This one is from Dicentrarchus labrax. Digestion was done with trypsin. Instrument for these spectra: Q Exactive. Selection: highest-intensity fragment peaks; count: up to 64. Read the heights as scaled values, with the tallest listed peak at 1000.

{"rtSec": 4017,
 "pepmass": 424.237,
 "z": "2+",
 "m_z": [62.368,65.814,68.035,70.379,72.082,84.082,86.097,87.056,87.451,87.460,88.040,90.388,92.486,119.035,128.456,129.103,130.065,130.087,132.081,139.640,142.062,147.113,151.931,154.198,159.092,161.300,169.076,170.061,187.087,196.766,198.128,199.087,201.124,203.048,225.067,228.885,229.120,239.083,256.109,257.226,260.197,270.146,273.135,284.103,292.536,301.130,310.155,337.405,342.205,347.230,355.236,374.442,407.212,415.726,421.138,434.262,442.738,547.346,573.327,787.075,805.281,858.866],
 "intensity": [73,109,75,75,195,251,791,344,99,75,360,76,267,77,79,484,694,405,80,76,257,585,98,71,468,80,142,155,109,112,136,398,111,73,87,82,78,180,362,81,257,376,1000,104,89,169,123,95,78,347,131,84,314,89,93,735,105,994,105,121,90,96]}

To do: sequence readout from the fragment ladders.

Precursor (2+) at m/z 424.237: neutral mass 846.459 Da.

The y ions, taken from the C-terminus, build up from water plus a proton (19.018):
y1 147.113: +128.095 = K
y2 260.197: +113.084 = L/I
y3 347.230: +87.033 = S
y4 434.262: +87.032 = S
y5 547.346: +113.084 = L/I
Remainder from the last y ion to MH+: 300.12 = possibly H + Y, or N + W (order not shown)

Combined: [300.12]LSSLK. These steps give only the mass of each gap. L = Leu or Ile.

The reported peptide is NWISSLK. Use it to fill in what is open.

300.12 = NW (calculated 300.122)
The peptide's calculated mass is 846.460 Da.

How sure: 99%
Peak assignments: 147.113 y1, 260.197 y2, 347.230 y3, 434.262 y4, 547.346 y5, 301.130 b2, 129.103 y1-H2O, 130.087 y1-NH3, 284.103 b2-NH3, 87.056 a1, 273.135 a2, 415.726 precursor-NH3^2, 201.124 internal IS, 84.082 imm. K-NH3, 86.097 imm. L/I, 159.092 imm. W